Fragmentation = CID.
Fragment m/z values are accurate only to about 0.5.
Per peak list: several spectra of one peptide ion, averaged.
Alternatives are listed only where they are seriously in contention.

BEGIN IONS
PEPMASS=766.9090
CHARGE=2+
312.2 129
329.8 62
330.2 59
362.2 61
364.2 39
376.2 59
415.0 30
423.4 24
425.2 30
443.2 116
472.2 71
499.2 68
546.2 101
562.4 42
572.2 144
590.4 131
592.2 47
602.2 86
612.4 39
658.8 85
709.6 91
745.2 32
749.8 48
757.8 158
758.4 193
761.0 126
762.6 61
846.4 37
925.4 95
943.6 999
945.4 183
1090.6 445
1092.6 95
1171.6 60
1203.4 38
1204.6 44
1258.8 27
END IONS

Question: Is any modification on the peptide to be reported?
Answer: No, none to report.

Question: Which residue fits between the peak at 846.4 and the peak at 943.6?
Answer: Here the gap is 97.2, a match for proline (P) with its residue mass of 97.1.

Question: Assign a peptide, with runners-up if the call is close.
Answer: DTLLFPSFIHSQK
Match confidence: 99%

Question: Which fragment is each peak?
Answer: 312.2 -> b3-H2O, 330.2 -> b3, 362.2 -> y3, 425.2 -> b4-H2O, 443.2 -> b4, 472.2 -> y8^2, 499.2 -> y4, 546.2 -> y9^2, 562.4 -> a5, 572.2 -> b5-H2O, 590.4 -> b5, 602.2 -> y10^2, 612.4 -> y5, 658.8 -> y11^2, 709.6 -> y12^2, 757.8 -> p-H2O^2, 846.4 -> y7, 925.4 -> y8-H2O, 943.6 -> y8, 1090.6 -> y9, 1171.6 -> b10, 1258.8 -> b11

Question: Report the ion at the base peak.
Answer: Peak m/z 943.6 -> y8: the last 8 residues (PSFIHSQK), charge 1+.